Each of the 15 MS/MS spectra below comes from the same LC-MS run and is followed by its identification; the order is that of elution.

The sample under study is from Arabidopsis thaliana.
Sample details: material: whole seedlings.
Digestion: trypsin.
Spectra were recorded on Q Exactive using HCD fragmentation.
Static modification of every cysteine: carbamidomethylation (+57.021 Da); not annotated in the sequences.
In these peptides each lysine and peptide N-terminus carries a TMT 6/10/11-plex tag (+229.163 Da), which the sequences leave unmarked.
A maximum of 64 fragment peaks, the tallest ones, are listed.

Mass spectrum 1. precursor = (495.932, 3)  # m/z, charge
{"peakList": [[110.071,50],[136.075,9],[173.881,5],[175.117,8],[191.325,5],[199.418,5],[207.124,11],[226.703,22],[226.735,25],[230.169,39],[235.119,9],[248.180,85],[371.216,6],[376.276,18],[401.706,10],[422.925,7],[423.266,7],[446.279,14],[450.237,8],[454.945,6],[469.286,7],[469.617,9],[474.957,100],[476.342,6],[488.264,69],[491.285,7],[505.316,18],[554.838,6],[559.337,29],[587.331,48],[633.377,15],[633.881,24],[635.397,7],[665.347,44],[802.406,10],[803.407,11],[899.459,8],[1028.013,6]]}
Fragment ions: 376.276 is y1 | 505.316 is y2 | 665.347 is y3 | 802.406 is y4 | 401.706 is y4(2+) | 899.459 is y5 | 450.237 is y5(2+) | 488.264 is b3 | 587.331 is b4 | 559.337 is a4 | 110.071 is Imm-H | 230.169 is whole tag
Likeliest peptide: SGNVPHCEK
Confidence: confident
Formula: C57[13C]8H106N16[15N]2O19S
Observed mass: 1484.774 Da
Residues the ladder does not order: S1-N3

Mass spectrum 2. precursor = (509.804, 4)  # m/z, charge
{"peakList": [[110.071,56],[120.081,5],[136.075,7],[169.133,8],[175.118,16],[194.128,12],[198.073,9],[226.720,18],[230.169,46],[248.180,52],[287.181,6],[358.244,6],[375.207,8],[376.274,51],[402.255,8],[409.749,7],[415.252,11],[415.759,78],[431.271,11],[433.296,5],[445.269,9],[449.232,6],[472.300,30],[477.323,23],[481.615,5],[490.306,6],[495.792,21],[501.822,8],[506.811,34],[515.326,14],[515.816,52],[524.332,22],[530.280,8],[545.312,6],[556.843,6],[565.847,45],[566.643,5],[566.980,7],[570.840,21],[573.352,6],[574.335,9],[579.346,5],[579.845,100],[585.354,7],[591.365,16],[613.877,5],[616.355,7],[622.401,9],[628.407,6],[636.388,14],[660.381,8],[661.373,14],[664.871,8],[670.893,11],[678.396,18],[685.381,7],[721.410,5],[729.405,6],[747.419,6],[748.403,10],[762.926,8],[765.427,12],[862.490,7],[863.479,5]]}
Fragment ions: 376.274 is y1 | 477.323 is y2 | 591.365 is y3 | 678.396 is y4 | 765.427 is y5 | 358.244 is b2(2+) | 415.759 is b3(2+) | 472.300 is b4(2+) | 515.816 is b5(2+) | 579.845 is b6(2+) | 636.388 is b7(2+) | 573.352 is y3-H2O | 574.335 is y3-NH3 | 287.181 is y3-H2O(2+) | 660.381 is y4-H2O | 747.419 is y5-H2O | 748.403 is y5-NH3 | 506.811 is b5-H2O(2+) | 570.840 is b6-H2O(2+) | 670.893 is b8-H2O(2+) | 230.169 is whole tag
Likeliest peptide: KQDISQISSNTK
Confidence: confident
Formula: C79[13C]12H157N20[15N]3O28
Observed mass: 2035.187 Da
Residues the ladder does not order: K1-Q2

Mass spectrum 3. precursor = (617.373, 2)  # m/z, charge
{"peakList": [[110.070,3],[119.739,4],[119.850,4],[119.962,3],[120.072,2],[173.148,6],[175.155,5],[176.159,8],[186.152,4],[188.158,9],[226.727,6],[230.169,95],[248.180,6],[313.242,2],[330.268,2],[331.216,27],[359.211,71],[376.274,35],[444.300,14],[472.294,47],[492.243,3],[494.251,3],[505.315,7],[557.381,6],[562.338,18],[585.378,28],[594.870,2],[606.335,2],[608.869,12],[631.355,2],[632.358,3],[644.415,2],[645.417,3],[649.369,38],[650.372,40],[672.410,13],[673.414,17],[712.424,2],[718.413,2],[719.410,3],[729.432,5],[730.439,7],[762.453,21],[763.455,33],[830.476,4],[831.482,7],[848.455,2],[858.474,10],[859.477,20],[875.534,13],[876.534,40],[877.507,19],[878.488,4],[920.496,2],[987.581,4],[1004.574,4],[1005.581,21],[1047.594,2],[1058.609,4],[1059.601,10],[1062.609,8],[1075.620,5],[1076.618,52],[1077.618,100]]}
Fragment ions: 376.274 is y1 | 505.315 is y2 | 562.338 is y3 | 649.369 is y4 | 762.453 is y5 | 875.534 is y6 | 359.211 is b1 | 472.294 is b2 | 585.378 is b3 | 672.410 is b4 | 729.432 is b5 | 858.474 is b6 | 631.355 is y4-H2O | 331.216 is a1 | 444.300 is a2 | 557.381 is a3 | 644.415 is a4 | 830.476 is a6 | 230.169 is whole tag
Likeliest peptide: ELLSGEK
Confidence: probable
Formula: C49[13C]8H98N10[15N]2O17
Observed mass: 1232.731 Da
Residues the ladder does not order: none

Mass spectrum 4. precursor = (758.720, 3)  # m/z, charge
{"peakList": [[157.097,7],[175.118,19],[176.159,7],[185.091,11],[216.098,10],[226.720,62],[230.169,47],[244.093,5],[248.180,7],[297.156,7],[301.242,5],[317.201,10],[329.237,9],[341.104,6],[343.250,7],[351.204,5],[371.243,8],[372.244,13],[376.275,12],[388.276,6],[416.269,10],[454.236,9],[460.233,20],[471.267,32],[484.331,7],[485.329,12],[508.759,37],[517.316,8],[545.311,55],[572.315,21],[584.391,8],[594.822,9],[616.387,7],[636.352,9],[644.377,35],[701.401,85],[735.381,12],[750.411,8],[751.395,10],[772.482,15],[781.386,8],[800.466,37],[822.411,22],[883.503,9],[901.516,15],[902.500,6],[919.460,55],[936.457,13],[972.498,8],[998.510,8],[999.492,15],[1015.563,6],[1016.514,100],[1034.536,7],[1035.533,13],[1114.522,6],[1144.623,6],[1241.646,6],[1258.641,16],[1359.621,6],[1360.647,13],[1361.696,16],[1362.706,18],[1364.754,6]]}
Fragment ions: 175.118 is y1 | 471.267 is y4 | 572.315 is y5 | 735.381 is y6 | 822.411 is y7 | 919.460 is y8 | 460.233 is y8(2+) | 1016.514 is y9 | 508.759 is y9(2+) | 317.201 is b1 | 416.269 is b2 | 545.311 is b3 | 644.377 is b4 | 701.401 is b5 | 800.466 is b6 | 901.516 is b7 | 1015.563 is b8 | 1258.641 is b10 | 454.236 is y4-NH3 | 999.492 is y9-NH3 | 1114.522 is y10-NH3 | 883.503 is b7-H2O | 388.276 is a2 | 517.316 is a3 | 616.387 is a4 | 772.482 is a6 | 157.097 is internal-VG | 185.091 is internal-PS | 216.098 is internal-TN | 244.093 is internal-QD | 297.156 is internal-PQA | 230.169 is whole tag
Likeliest peptide: SVEVGVTNQDPPSYTPQAR
Confidence: confident
Formula: C95[13C]4H157N26[15N]O34
Observed mass: 2273.138 Da
Residues the ladder does not order: Q9-D10, P16-A18

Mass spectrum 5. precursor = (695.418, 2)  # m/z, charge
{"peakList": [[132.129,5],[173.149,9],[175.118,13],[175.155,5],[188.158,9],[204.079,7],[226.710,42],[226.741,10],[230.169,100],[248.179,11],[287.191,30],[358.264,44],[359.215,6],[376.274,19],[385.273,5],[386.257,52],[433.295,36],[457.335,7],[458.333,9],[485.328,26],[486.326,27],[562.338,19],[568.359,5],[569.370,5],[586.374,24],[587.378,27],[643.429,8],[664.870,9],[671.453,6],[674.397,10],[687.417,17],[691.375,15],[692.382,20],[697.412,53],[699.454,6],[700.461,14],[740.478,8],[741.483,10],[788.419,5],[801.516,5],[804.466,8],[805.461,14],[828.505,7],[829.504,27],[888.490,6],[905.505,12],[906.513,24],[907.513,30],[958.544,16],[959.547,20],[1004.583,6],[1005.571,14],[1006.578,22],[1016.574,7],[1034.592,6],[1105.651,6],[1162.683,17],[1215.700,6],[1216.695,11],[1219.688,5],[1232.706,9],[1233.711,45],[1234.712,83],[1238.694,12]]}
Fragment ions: 376.274 is y1 | 433.295 is y2 | 562.338 is y3 | 691.375 is y4 | 804.466 is y5 | 905.505 is y6 | 1004.583 is y7 | 287.191 is b1 | 386.257 is b2 | 485.328 is b3 | 586.374 is b4 | 699.454 is b5 | 828.505 is b6 | 888.490 is y6-NH3 | 568.359 is b4-H2O | 358.264 is a2 | 457.335 is a3 | 671.453 is a5 | 230.169 is whole tag
Likeliest peptide: GVVTLEEGK
Confidence: confident
Formula: C56[13C]8H110N12[15N]2O19
Observed mass: 1388.821 Da
Residues the ladder does not order: none

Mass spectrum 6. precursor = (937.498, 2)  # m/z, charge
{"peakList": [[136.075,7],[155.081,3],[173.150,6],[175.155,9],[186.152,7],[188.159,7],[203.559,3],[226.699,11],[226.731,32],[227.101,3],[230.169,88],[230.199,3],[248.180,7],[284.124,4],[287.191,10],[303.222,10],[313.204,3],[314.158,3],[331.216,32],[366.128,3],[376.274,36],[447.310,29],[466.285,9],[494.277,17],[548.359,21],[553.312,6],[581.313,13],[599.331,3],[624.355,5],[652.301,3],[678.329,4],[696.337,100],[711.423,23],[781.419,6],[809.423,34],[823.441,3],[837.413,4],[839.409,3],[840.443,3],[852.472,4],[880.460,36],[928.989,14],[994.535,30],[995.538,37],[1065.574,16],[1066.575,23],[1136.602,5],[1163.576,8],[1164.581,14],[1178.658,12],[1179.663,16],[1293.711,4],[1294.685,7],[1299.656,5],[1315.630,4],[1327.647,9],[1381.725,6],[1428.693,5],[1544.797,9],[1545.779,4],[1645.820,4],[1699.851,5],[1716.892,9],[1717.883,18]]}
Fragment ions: 376.274 is y1 | 447.310 is y2 | 548.359 is y3 | 711.423 is y4 | 994.535 is y7 | 1065.574 is y8 | 1178.658 is y9 | 331.216 is b1 | 494.277 is b2 | 581.313 is b3 | 696.337 is b4 | 809.423 is b5 | 880.460 is b6 | 1163.576 is b9 | 823.441 is y5-NH3 | 678.329 is b4-H2O | 303.222 is a1 | 466.285 is a2 | 553.312 is a3 | 781.419 is a5 | 852.472 is a6 | 928.989 is precursor-NH3(2+) | 155.081 is internal-GP | 227.101 is internal-PE | 284.124 is internal-GPE | 366.128 is internal-YSD | 136.075 is Imm-Y | 230.169 is whole tag | 995.538 is y7 isotope | 1179.663 is y9 isotope
Likeliest peptide: TYSDLAGPEYTAK
Confidence: confident
Formula: C79[13C]8H134N16[15N]2O27
Source protein: Mitochondrial phosphate carrier protein 3, mitochondrial (MPT3, Q9FMU6)
Observed mass: 1872.981 Da
Residues the ladder does not order: G7-E9

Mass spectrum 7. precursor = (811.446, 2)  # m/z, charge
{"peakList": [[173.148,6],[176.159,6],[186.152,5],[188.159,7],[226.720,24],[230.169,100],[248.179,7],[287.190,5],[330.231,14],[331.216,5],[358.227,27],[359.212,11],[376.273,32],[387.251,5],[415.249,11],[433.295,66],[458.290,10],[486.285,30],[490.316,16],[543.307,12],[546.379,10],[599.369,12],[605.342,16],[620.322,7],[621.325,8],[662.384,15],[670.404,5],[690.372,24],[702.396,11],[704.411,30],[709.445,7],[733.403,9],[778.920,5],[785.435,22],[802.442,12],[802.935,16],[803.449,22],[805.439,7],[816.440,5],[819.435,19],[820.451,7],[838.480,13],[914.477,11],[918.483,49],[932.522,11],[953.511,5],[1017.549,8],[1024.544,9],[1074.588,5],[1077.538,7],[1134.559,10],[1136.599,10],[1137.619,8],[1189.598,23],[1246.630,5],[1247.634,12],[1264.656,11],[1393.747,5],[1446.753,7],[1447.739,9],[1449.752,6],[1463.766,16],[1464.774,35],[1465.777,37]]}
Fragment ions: 376.273 is y1 | 433.295 is y2 | 605.342 is y4 | 704.411 is y5 | 819.435 is y6 | 932.522 is y7 | 1136.599 is y9 | 1264.656 is y10 | 358.227 is b1 | 486.285 is b2 | 543.307 is b3 | 690.372 is b4 | 803.449 is b5 | 918.483 is b6 | 1017.549 is b7 | 1189.598 is b9 | 1246.630 is b10 | 1247.634 is y10-NH3 | 330.231 is a1 | 458.290 is a2 | 662.384 is a4 | 802.442 is precursor-H2O(2+) | 802.935 is precursor-NH3(2+) | 230.169 is whole tag | 820.451 is y6 isotope
Likeliest peptide: QQGFIDVGDGK
Confidence: confident
Formula: C66[13C]8H118N16[15N]2O22
Observed mass: 1620.877 Da
Residues the ladder does not order: G8-D9
Apparently also in the isolation window: GQALADEYGIK (2+, m/z 811.96): 415.249 is b2 | 546.379 is y3 | 599.369 is b4 | 670.404 is b5 | 709.445 is y4 | 785.435 is b6 | 838.480 is y5 | 914.477 is b7 | 953.511 is y6 | 1024.544 is y7 | 1077.538 is b8 | 1134.559 is b9 | 1137.619 is y8

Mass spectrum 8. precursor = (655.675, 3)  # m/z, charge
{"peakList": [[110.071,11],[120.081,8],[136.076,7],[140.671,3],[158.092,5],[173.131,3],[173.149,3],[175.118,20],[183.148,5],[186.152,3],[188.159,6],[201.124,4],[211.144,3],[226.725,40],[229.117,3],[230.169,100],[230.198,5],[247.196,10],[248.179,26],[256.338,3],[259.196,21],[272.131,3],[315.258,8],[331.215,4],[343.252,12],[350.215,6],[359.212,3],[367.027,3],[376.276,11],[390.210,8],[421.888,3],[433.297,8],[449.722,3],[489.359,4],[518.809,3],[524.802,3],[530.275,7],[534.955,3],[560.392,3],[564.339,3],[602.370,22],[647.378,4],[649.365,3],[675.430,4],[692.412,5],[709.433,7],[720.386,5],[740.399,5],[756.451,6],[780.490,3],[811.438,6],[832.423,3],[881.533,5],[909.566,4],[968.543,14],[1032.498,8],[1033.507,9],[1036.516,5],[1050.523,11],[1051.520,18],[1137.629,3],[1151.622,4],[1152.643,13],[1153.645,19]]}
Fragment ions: 376.276 is y1 | 433.297 is y2 | 564.339 is y3 | 390.210 is y5(2+) | 530.275 is b3 | 740.399 is b5 | 811.438 is b6 | 647.378 is y4-H2O | 259.196 is a1 | 230.169 is whole tag
Likeliest peptide: GNEPLALDM(ox)NTMGK
Confidence: probable
Competing matches: GNEPLALDMNTM(ox)GK - unlikely
Formula: C77[13C]8H143N19[15N]2O27S2
Observed mass: 1964.003 Da
Residues the ladder does not order: G1-E3, P4-L5, L7-M9, N10-T11

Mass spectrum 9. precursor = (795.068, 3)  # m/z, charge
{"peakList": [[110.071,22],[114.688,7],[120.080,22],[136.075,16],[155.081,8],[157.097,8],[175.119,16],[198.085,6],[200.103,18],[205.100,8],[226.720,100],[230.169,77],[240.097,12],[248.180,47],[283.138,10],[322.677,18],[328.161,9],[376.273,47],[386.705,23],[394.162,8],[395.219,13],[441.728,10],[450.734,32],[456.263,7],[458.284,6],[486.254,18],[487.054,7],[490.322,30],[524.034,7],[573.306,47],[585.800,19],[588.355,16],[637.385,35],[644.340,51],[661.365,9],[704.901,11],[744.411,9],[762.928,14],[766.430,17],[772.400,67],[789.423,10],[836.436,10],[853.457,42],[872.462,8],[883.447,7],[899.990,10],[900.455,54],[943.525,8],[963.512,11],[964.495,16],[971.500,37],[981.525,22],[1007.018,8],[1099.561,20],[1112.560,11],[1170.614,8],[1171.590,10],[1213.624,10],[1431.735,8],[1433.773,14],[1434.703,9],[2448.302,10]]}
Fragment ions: 376.273 is y1 | 490.322 is y2 | 637.385 is y3 | 766.430 is y4 | 853.457 is y5 | 981.525 is y6 | 1112.560 is y7 | 1213.624 is y8 | 458.284 is b2 | 573.306 is b3 | 644.340 is b4 | 772.400 is b5 | 900.455 is b6 | 971.500 is b7 | 1099.561 is b8 | 1170.614 is b9 | 836.436 is y5-NH3 | 963.512 is y6-H2O | 964.495 is y6-NH3 | 883.447 is b6-NH3 | 744.411 is a5 | 872.462 is a6 | 200.103 is internal-AQ | 328.161 is internal-AQQ | 120.080 is Imm-F | 230.169 is whole tag
Likeliest peptide: LDDAQQAQATMQSEFNK
Confidence: confident
Formula: C95[13C]8H165N25[15N]2O35S
Observed mass: 2382.182 Da
Residues the ladder does not order: L1-D2

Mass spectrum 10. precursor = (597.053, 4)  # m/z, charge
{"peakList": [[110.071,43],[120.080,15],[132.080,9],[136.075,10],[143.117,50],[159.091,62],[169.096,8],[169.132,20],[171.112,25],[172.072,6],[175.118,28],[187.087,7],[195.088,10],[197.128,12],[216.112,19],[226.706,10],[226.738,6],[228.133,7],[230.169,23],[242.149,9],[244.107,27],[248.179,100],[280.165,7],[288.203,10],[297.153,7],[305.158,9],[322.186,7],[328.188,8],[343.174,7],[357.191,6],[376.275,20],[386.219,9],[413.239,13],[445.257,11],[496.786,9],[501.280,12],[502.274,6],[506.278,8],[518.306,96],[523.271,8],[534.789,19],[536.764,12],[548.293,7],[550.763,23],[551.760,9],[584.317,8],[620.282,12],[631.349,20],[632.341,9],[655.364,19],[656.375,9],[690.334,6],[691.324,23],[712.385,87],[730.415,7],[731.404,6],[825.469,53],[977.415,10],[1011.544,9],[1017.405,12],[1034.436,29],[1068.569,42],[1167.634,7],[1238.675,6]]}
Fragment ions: 175.118 is y1 | 322.186 is y2 | 518.306 is y4 | 655.364 is y5 | 328.188 is y5(2+) | 712.385 is y6 | 825.469 is y7 | 413.239 is y7(2+) | 1011.544 is y8 | 506.278 is y8(2+) | 1068.569 is y9 | 534.789 is y9(2+) | 1167.634 is y10 | 584.317 is y10(2+) | 1238.675 is y11 | 445.257 is b3 | 691.324 is b5 | 977.415 is b8 | 1034.436 is b9 | 305.158 is y2-NH3 | 501.280 is y4-NH3 | 1017.405 is b9-NH3 | 143.117 is internal-GI-CO | 169.132 is internal-PV-CO | 171.112 is internal-GI | 172.072 is internal-NG | 195.088 is internal-GH | 197.128 is internal-PV | 216.112 is internal-GW-CO | 228.133 is internal-AVG | 242.149 is internal-GIA | 244.107 is internal-GW | 343.174 is internal-VGW | 357.191 is internal-GWL | 110.071 is Imm-H | 120.080 is Imm-F | 159.091 is Imm-W | 230.169 is whole tag | 656.375 is y5 isotope
Likeliest peptide: AGSMDNGDGIAVGWLGHPVFR
Confidence: confident
Formula: C103[13C]4H162N29[15N]O30S
Source protein: Photosystem II CP47 reaction center protein (psbB, P56777)
Observed mass: 2384.183 Da
Residues the ladder does not order: A1-S3, M4-D5, N6-D8, P18-V19

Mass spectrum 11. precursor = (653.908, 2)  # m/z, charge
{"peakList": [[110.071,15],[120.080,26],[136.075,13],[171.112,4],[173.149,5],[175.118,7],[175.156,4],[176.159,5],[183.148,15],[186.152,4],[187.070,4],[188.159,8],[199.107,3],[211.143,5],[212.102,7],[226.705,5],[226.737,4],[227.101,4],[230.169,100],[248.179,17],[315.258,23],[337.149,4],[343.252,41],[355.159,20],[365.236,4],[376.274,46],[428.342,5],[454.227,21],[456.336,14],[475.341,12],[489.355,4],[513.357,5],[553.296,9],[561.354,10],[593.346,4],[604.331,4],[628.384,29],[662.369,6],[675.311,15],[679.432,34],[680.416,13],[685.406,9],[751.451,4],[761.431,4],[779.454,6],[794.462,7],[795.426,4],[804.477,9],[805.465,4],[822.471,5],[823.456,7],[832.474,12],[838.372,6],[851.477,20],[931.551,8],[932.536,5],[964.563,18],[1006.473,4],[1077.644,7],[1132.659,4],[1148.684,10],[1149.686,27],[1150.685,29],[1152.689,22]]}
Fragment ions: 376.274 is y1 | 475.341 is y2 | 679.432 is y4 | 794.462 is y5 | 851.477 is y6 | 964.563 is y7 | 343.252 is b1 | 456.336 is b2 | 513.357 is b3 | 628.384 is b4 | 685.406 is b5 | 832.474 is b6 | 315.258 is a1 | 428.342 is a2 | 804.477 is a6 | 120.080 is Imm-F | 230.169 is whole tag
Likeliest peptide: LIGDGFVK
Confidence: confident
Formula: C56[13C]8H105N11[15N]2O15
Observed mass: 1305.801 Da
Residues the ladder does not order: none

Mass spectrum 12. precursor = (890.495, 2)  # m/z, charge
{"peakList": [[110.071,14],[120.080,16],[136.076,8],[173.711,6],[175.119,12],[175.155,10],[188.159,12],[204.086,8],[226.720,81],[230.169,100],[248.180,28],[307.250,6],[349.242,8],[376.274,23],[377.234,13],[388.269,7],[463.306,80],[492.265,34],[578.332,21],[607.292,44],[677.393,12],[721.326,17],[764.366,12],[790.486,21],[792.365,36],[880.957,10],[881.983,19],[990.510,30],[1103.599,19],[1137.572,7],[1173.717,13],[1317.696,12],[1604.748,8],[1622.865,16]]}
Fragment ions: 376.274 is y1 | 463.306 is y2 | 578.332 is y3 | 677.393 is y4 | 790.486 is y5 | 1173.717 is y9 | 377.234 is b1 | 492.265 is b2 | 607.292 is b3 | 721.326 is b4 | 792.365 is b5 | 990.510 is b7 | 1103.599 is b8 | 1317.696 is b10 | 349.242 is a1 | 764.366 is a5 | 881.983 is precursor-NH3(2+) | 120.080 is Imm-F | 230.169 is whole tag
Likeliest peptide: FDDNAVVLVDSK
Confidence: confident
Formula: C74[13C]8H132N16[15N]2O25
Observed mass: 1778.975 Da
Residues the ladder does not order: none

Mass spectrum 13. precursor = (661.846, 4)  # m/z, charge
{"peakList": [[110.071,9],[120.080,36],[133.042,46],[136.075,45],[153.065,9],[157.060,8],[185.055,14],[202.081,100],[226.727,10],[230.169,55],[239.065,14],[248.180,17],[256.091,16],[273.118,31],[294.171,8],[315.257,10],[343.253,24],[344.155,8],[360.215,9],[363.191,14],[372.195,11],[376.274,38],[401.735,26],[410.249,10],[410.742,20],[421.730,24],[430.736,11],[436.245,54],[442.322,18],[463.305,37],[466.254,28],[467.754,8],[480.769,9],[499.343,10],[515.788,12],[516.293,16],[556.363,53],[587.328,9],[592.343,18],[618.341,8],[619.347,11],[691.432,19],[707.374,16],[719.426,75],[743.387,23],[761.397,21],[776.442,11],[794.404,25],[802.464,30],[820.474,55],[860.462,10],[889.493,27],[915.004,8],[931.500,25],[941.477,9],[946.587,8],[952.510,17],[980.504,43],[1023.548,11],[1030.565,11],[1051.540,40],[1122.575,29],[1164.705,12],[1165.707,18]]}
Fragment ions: 376.274 is y1 | 463.305 is y2 | 592.343 is y3 | 707.374 is y4 | 794.404 is y5 | 941.477 is y6 | 516.293 is b3 | 587.328 is b4 | 761.397 is b6 | 860.462 is b7 | 931.500 is b8 | 1030.565 is b9 | 743.387 is b6-H2O | 120.080 is Imm-F | 230.169 is whole tag
Likeliest peptide: ASQASSVAVVLASSESFSDESK
Confidence: confident
Formula: C107[13C]8H188N26[15N]2O42
Observed mass: 2643.355 Da
Residues the ladder does not order: A1-Q3, V10-S16

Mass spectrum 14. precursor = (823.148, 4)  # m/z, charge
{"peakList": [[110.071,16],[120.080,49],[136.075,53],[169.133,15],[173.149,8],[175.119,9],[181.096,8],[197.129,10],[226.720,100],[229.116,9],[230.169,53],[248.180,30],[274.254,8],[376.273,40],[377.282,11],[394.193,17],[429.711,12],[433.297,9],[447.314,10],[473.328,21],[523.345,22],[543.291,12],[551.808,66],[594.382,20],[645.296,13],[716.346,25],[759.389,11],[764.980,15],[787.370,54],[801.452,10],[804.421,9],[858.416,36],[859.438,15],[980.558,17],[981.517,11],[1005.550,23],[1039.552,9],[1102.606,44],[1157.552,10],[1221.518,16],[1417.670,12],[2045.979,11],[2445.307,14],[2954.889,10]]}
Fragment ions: 376.273 is y1 | 523.345 is y2 | 594.382 is y3 | 1005.550 is y7 | 1102.606 is y8 | 551.808 is y8(2+) | 645.296 is b4 | 716.346 is b5 | 787.370 is b6 | 858.416 is b7 | 1221.518 is b10 | 1417.670 is b12 | 543.291 is y8-NH3(2+) | 759.389 is a6 | 169.133 is internal-PV-CO | 197.129 is internal-PV | 120.080 is Imm-F | 136.075 is Imm-Y | 230.169 is whole tag | 377.282 is y1 isotope
Likeliest peptide: GENDAAAM(ox)ESPVFAGANFYPPANEAFK
Confidence: probable
Formula: C142[13C]8H219N33[15N]2O46S
Observed mass: 3288.563 Da
Residues the ladder does not order: G1-D4, M8-S10, P11-V12, F13-Y19, P21-E24

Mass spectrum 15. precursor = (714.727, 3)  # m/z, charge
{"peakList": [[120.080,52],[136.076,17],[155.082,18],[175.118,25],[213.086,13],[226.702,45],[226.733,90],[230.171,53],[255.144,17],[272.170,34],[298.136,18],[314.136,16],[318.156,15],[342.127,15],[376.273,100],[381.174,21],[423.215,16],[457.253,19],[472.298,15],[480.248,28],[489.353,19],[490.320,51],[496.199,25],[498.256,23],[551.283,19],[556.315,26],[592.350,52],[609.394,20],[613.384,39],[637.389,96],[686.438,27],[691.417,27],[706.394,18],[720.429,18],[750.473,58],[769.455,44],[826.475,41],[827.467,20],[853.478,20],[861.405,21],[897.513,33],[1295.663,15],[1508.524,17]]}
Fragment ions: 175.118 is y1 | 272.170 is y2 | 769.455 is y7 | 826.475 is y8 | 897.513 is y9 | 1295.663 is y13 | 490.320 is b2 | 637.389 is b3 | 750.473 is b4 | 255.144 is y2-NH3 | 498.256 is y10-NH3(2+) | 609.394 is a3 | 342.127 is internal-PED | 381.174 is internal-PGPE | 496.199 is internal-PGPED | 120.080 is Imm-F | 230.171 is whole tag | 827.467 is y8 isotope
Likeliest peptide: FLFIPGPEDAGPSTVLPR
Confidence: confident
Formula: C98[13C]4H157N22[15N]O27
Observed mass: 2141.159 Da
Residues the ladder does not order: F1-L2, G6-D9, P12-L16